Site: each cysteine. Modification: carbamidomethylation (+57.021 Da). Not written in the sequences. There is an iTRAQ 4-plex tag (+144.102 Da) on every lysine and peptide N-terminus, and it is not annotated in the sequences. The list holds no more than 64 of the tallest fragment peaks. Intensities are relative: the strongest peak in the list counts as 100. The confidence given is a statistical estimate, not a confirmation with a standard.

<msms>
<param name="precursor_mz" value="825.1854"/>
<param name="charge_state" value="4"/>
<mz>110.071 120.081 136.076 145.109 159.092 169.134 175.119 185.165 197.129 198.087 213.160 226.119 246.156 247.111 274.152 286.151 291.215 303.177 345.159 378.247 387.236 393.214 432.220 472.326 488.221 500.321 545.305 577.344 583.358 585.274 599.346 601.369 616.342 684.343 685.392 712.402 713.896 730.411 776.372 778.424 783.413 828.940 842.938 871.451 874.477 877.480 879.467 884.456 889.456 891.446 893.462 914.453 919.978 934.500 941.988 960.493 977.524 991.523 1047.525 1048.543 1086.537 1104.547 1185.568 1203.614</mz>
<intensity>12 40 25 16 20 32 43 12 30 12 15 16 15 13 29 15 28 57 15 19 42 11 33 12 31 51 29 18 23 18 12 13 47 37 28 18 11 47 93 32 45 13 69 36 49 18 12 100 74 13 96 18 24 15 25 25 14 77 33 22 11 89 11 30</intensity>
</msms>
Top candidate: ELLTEFGYKGEETPVIVGSALCALEQR (99%)
Modifications: only the fixed ones
Error: -2.5 ppm
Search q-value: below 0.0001
Protein match: Elongation factor Tu, mitochondrial (Tufm, Q8BFR5)
Protein positions: 201-227
Organism: Mus musculus
Neutral mass: 3296.712 Da
Stretches of unproven order: Y8-G10
Peak identities: [(120.081, "imm. F"), (136.076, "imm. Y"), (145.109, "cleaved tag"), (169.134, "internal PV-CO"), (175.119, "y1"), (185.165, "internal VI-CO"), (197.129, "internal PV"), (213.160, "internal VI"), (246.156, "a1"), (274.152, "b1"), (286.151, "y2-NH3"), (303.177, "y2"), (345.159, "internal ALC"), (387.236, "b2"), (432.220, "y3"), (472.326, "a3"), (500.321, "b3"), (545.305, "y4"), (583.358, "b4-H2O"), (601.369, "b4"), (616.342, "y5"), (712.402, "b5-H2O"), (713.896, "b10 2+"), (730.411, "b5"), (776.372, "y6"), (778.424, "b11 2+"), (842.938, "b12 2+"), (871.451, "y7-H2O"), (877.480, "b6"), (884.456, "b13-H2O 2+"), (889.456, "y7"), (893.462, "b13 2+"), (934.500, "b7"), (941.988, "b14 2+"), (960.493, "y8"), (991.523, "b15 2+"), (1047.525, "y9"), (1086.537, "y10-H2O"), (1104.547, "y10"), (1203.614, "y11")]

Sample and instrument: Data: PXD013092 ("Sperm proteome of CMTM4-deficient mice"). organism=Mus musculus. Recorded for this sample: material: sperm; itraq mix: Cmtm4 knockout and wild type. Enzymatic digestion was performed using trypsin. MS used: Q Exactive.